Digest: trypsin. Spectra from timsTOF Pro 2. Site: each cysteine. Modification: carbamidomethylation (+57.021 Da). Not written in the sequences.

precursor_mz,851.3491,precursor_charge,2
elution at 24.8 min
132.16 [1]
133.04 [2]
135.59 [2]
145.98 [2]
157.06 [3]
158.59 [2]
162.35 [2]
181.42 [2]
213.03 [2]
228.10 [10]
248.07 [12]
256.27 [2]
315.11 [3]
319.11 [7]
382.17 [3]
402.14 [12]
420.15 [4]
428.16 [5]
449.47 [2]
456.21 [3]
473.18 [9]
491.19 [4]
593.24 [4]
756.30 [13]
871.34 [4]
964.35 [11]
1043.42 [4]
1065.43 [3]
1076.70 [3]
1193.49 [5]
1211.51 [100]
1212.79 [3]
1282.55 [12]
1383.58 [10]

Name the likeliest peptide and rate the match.
SCATAPATADYDDDTK, 0.99

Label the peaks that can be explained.
  133.04 immonium C(cam)
  248.07 b2
  319.11 b3
  402.14 b4-H2O
  420.15 b4
  473.18 b5-H2O
  491.19 b5
  593.24 y5
  756.30 y6
  871.34 y7
  1043.42 y9
  1193.49 y11-H2O
  1211.51 y11
  1282.55 y12
  1383.58 y13

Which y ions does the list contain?
y5, y6, y7, y9, y11, y12 and y13.

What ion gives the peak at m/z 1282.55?
The peak at m/z 1282.55 comes from y12, that is, the last 12 residues (APATADYDDDTK), charge 1+.

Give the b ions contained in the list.
b2, b3, b4 and b5.